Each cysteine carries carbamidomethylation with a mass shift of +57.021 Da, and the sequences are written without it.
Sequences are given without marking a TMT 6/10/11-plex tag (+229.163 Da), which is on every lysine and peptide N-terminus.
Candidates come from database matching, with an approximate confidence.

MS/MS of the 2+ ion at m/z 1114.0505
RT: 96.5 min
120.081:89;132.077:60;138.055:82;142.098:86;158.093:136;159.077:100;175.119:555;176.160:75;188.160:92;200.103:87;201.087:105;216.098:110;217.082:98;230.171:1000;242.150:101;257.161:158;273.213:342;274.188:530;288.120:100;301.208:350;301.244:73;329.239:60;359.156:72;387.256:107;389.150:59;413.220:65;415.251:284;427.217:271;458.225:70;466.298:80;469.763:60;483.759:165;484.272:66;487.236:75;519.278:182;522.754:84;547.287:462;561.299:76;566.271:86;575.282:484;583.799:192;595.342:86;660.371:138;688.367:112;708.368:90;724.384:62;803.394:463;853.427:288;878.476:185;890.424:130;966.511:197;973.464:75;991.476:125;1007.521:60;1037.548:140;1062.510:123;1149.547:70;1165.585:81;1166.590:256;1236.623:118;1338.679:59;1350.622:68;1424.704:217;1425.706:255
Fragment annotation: 175.12 [y1]; 274.19 [y2]; 561.30 [y5]; 708.37 [y6]; 878.48 [y8]; 1007.52 [y9]; 1165.59 [y11]; 1236.62 [y12]; 1424.70 [y14]; 301.21 [b1]; 415.25 [b2]; 575.28 [b3]; 688.37 [b4]; 803.39 [b5]; 890.42 [b6]; 991.48 [b7]; 1062.51 [b8]; 1149.55 [b9]; 158.09 [y1-NH3]; 257.16 [y2-NH3]; 973.46 [b7-H2O]; 273.21 [a1]; 387.26 [a2]; 547.29 [a3]; 660.37 [a4]; 159.08 [int AS]; 201.09 [int AE]; 217.08 [int SE]; 288.12 [int SAE]; 359.16 [int ASAE]; 389.15 [int CID]; 120.08 [immonium F]; 230.17 [tag ion]; 1425.71 [y14+i]
Proposed sequence: ANCIDSTASAEAVFASEVR
Chance of being right: 0.99
Other possibilities: none in contention
PTMs: only the fixed ones
Molecular formula: C90[13C]4H152N25[15N]O34S
Share of listed intensity explained: 69%
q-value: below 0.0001
Protein: RNA 2'-O-methyltransferase FBLL1 (Fbll1, Q80WS3)
Position in protein: 260-278
Protein's organism: Mus musculus
Measured neutral mass: 2226.086 Da

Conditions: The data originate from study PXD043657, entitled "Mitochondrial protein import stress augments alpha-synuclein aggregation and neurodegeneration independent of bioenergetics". Source species: Mus musculus. Conditions of this sample: material: spinal cord, Triton X-100 insoluble fraction; extract: 0.5% Triton X-100 insoluble fraction. Cleaved with trypsin. The mass spectrometer used for acquisition was Orbitrap Fusion Lumos.